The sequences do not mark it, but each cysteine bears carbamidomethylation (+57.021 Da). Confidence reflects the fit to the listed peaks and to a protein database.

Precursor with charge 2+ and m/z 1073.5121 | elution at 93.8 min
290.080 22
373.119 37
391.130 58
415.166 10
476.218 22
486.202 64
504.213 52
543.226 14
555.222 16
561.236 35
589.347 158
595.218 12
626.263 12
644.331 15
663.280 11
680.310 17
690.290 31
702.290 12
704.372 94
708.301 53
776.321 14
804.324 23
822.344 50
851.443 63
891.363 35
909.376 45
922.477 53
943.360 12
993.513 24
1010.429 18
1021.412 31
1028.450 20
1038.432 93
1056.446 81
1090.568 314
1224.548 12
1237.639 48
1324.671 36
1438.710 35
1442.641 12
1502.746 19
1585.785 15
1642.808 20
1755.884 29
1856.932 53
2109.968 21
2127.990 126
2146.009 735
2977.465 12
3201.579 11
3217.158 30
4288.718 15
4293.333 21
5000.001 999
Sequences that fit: {"CETIGFNSFPAAFDPFVAR": "secure"}
Modifications: only the fixed ones | Theoretical neutral mass: 2144.9990 Da | Precursor error: +5.0 ppm | Bonds covered: 13 of 18 | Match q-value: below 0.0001 | Stretches of unproven order: C1-E2, P15-R19
Peak identities: y5 (589.35) | y6 +D (704.37) | y7 +F (851.44) | y8 +A (922.48) | y9 +A (993.51) | y10 +P (1090.57) | y11 +F (1237.64) | y12 +S (1324.67) | y13 +N (1438.71) | y14 +F (1585.79) | y15 +G (1642.81) | y16 +I (1755.88) | y17 +T (1856.93) | b2 +CE (290.08) | b3 +T (391.13) | b4 +I (504.21) | b5 +G (561.24) | b6 +F (708.30) | b7 +N (822.34) | b8 +S (909.38) | b9 +F (1056.45) | b11 +PA (1224.55) | b13 +AF (1442.64) | b3-H2O (373.12) | b4-H2O (486.20) | b5-H2O (543.23) | b6-H2O (690.29) | b8-H2O (891.36) | b9-H2O (1038.43) | a4 (476.22) | a6 (680.31) | a9 (1028.45) | precursor (2146.01)

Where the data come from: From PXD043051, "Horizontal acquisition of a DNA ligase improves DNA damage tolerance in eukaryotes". Organism: Adineta vaga. The sample: material: whole animal soluble protein extract. Digestion protease: trypsin. Instrument = timsTOF Pro.